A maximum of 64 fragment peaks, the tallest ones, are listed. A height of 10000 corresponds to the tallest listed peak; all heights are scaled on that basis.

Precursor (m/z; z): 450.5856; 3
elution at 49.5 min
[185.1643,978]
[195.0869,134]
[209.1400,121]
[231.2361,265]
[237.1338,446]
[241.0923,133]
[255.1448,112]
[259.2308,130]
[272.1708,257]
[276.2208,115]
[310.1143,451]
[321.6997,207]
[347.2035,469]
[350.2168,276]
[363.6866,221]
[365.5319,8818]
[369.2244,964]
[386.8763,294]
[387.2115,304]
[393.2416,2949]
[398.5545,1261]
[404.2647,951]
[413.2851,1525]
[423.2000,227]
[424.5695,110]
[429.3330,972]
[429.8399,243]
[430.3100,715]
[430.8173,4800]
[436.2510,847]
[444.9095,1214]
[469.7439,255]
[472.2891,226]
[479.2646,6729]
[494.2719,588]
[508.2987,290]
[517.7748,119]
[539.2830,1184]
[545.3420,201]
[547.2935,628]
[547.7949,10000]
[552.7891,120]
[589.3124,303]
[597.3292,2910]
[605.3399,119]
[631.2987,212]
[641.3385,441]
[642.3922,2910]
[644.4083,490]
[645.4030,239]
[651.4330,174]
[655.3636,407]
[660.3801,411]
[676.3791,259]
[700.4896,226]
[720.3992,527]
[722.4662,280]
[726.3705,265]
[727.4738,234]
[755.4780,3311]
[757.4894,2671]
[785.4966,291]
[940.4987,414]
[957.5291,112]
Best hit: [+43.0058]-LVHGDIFRPPR - 99%
Mods: carbamylation on the N-terminus
Chemical formula: C61H96N20O15
Calculated monoisotopic mass: 1348.7364 Da
Bonds covered: 6 of 10
Source protein: Transmembrane 9 superfamily member 2 (TM9SF2, Q99805)
Species: Homo sapiens
Stretches of unproven order: G4-D5, I6-R8, P10-R11
Ions assigned:
mz,ion
547.79,y9^2+
365.53,y9^3+
479.26,y8^2+
393.24,y6^2+
597.33,y10^2+
398.55,y10^3+
444.91,precursor-NH3^3+
539.28,y9-NH3^2+
369.22,y3
310.11,internal-HGD
237.13,internal-VH
940.50,y8-NH3
655.36,y5-NH3
508.30,y4-NH3
272.17,y2
423.20,internal-HGDI
195.09,internal-HG
209.14,internal-VH-CO
255.14,y2-NH3
957.53,y8

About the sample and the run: The sample was prepared from Homo sapiens. Recorded for this sample: strain: BT-474; material: cultured breast cancer cells; extract: full proteome, hydrophilic strong anion exchange fractionation; fraction: 1. Peptides were produced with trypsin as the protease. Fragmented using HCD.